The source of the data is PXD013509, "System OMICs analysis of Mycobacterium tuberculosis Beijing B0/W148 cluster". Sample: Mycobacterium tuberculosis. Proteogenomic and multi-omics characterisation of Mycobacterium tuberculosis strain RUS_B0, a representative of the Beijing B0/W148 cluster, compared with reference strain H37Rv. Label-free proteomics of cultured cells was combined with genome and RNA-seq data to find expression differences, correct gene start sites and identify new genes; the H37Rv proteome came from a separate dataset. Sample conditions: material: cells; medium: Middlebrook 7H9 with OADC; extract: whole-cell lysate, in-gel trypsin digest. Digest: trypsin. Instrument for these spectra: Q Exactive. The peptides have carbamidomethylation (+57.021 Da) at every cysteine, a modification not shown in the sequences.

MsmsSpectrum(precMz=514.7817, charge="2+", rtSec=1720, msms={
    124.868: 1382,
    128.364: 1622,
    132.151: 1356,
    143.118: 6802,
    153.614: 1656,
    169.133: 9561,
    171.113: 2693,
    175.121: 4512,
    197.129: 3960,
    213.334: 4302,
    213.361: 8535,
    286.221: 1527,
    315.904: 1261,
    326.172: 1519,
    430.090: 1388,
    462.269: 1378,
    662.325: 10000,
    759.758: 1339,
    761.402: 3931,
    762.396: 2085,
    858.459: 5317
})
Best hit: AVPVEQMVR
Est. probability: 99%
Also possible: none close
Modified residues: none; Formula: C44H77N13O13S; Explained intensity: 63%; Bonds covered: 4 of 8; Species: Mycobacterium tuberculosis
Peaks accounted for: {"143.118": "a2", "169.133": "int. VP-CO", "171.113": "b2", "175.121": "y1", "197.129": "int. VP", "326.172": "int. PVE", "662.325": "y5", "761.402": "y6", "858.459": "y7"}